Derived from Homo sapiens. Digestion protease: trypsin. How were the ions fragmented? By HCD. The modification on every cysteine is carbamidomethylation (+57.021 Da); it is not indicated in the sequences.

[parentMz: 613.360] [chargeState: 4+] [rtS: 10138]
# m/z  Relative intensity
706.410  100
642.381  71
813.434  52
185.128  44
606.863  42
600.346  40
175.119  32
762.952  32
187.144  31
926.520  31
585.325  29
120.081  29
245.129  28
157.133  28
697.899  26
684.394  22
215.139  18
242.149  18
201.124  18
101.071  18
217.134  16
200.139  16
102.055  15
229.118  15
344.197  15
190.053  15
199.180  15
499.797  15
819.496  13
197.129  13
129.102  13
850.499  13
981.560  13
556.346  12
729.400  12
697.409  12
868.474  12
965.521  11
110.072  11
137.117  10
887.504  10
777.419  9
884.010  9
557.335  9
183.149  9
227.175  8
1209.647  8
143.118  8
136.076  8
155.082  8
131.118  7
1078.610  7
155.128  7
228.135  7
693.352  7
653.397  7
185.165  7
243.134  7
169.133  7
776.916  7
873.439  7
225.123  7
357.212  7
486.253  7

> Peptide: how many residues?
It contains 21 residues.

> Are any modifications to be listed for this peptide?
No, there is none to report.

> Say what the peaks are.
175.119 is y1 +R | 729.400 is y6 | 499.797 is y8^2 +IR | 606.863 is y10^2 +TI | 642.381 is y11^2 +A | 706.410 is y12^2 +Q | 762.952 is y13^2 +I | 819.496 is y14^2 +I | 884.010 is y15^2 +E | 357.212 is b3 +KEV | 486.253 is b4 +E | 585.325 is b5 +V | 684.394 is b6 +V | 813.434 is b7 +E | 926.520 is b8 +I | 868.474 is y7-17 | 981.560 is y8-17 | 697.409 is y12-18^2 | 697.899 is y12-17^2 | 157.133 is int(AL-28) | 185.128 is int(AL) | 187.144 is int(TI-28) | 197.129 is int(TI-18) | 199.180 is int(II-28) | 201.124 is int(EV-28) | 215.139 is int(TI) | 225.123 is int(EI-18) | 227.175 is int(II) | 229.118 is int(EV) | 242.149 is int(IQ) | 243.134 is int(EI) | 101.071 is Q immonium | 102.055 is E immonium

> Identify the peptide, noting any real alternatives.
  KEVEVVEIIQATIIRQNQALR, probability 99%

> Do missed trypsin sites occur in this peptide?
Missed sites: 2, after K1 and R15.

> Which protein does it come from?
Major vault protein (MVP, Q14764), residues 155 to 175.

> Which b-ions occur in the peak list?
b3, b4, b5, b6, b7 and b8.